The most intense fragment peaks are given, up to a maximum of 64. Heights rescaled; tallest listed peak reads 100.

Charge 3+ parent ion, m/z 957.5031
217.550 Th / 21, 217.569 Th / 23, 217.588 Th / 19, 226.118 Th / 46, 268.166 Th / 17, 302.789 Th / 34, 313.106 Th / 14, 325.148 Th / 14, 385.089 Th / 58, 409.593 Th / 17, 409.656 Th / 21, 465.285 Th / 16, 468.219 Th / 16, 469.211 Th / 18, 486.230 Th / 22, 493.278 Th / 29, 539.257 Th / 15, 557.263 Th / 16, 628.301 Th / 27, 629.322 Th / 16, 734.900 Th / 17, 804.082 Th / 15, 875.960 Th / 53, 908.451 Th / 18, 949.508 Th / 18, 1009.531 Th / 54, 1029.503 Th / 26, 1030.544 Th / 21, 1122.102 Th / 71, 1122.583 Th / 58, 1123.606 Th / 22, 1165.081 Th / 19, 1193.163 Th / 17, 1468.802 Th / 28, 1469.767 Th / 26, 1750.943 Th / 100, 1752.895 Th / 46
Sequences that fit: {"ASQQAAAPQPAVPGQPQQGSFVAHKEIK": "tentative"}
Precursor neutral mass: 2869.487 Da
Annotated peaks:
217.550 Th / 21 unknown, 217.569 Th / 23 unknown, 217.588 Th / 19 unknown, 226.118 Th / 46 internal PQ, 268.166 Th / 17 internal PAV, 302.789 Th / 34 unknown, 313.106 Th / 14 unknown, 325.148 Th / 14 unknown, 385.089 Th / 58 unknown, 409.593 Th / 17 unknown, 409.656 Th / 21 unknown, 465.285 Th / 16 unknown, 468.219 Th / 16 b5-H2O, 469.211 Th / 18 b5-NH3, 486.230 Th / 22 b5, 493.278 Th / 29 internal PQPAV, 539.257 Th / 15 b6-H2O, 557.263 Th / 16 b6, 628.301 Th / 27 b7, 629.322 Th / 16 unknown, 734.900 Th / 17 y13(2+), 804.082 Th / 15 unknown, 875.960 Th / 53 y16(2+), 908.451 Th / 18 unknown, 949.508 Th / 18 unknown, 1009.531 Th / 54 y19(2+), 1029.503 Th / 26 unknown, 1030.544 Th / 21 unknown, 1122.102 Th / 71 y21(2+), 1122.583 Th / 58 unknown, 1123.606 Th / 22 unknown, 1165.081 Th / 19 unknown, 1193.163 Th / 17 unknown, 1468.802 Th / 28 y13, 1469.767 Th / 26 unknown, 1750.943 Th / 100 y16, 1752.895 Th / 46 unknown

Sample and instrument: Taxonomy: Mus musculus. The sample: strain: NRAS-mutated mouse melanoma cells; material: cultured melanoma cells; medium: HAM F-12 with 10% fetal bovine serum; extract: anti-ARAF immunoprecipitation, on-bead tryptic digest. The proteins were cleaved with trypsin. Instrument = Q Exactive HF-X; fragmentation = HCD.